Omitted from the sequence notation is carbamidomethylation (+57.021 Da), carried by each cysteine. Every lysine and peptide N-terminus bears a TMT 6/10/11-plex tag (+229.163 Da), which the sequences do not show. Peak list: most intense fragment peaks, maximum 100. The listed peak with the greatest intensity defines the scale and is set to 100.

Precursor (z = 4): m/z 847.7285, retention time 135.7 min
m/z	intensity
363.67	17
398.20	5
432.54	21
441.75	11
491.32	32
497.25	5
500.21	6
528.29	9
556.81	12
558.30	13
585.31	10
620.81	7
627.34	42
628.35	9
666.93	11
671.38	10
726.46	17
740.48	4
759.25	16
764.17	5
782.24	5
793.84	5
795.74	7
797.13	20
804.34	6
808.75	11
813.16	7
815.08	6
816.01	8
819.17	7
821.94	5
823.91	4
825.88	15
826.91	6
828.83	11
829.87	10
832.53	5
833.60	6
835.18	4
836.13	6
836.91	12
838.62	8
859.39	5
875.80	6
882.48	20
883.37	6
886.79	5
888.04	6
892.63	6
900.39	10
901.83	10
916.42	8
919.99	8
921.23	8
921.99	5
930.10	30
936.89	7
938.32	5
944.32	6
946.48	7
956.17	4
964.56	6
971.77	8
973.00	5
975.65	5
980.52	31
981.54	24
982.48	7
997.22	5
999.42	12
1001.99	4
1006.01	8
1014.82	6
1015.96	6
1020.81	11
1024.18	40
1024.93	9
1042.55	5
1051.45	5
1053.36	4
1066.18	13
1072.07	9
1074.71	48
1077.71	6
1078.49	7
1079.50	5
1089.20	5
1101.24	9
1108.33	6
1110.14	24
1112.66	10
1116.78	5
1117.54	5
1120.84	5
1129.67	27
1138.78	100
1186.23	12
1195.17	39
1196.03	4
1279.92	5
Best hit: VAGAVVSSVLGATSTGEGPGEVTIRPLRPPQR
Probability correct: 99%
Lower-ranked matches: none
PTMs: only the fixed ones
Formula: C144[13C]4H252N43[15N]O46
Share of listed intensity explained: 48%
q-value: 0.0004
Protein: Ral guanine nucleotide dissociation stimulator-like 2 (RGL2, O15211)
Protein positions: 297-328
Organism: Homo sapiens
Peak assignments:
497.25,y4
528.29,b4
627.34,b5
628.35,b5 13C
666.93,y11 2+
726.46,b6
797.13,y23 3+
836.91,y15 2+
900.39,b8
901.83,y16 2+
930.10,y17 2+
980.52,y18 2+
999.42,b9
1020.81,y31 3+
1024.18,y19 2+
1072.07,b31 3+
1074.71,y20 2+
1101.24,y21-H2O 2+
1110.14,y21 2+
1112.66,b10
1129.67,y22-H2O 2+
1138.78,y22 2+
1186.23,y23-H2O 2+
1195.17,y23 2+

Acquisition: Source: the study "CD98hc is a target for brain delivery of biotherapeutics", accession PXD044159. Source organism: Homo sapiens. Proteolytic enzyme: trypsin. Fragmentation: CID; instrument: Orbitrap Fusion. MS2 resolution: low (0.5 m/z tolerance).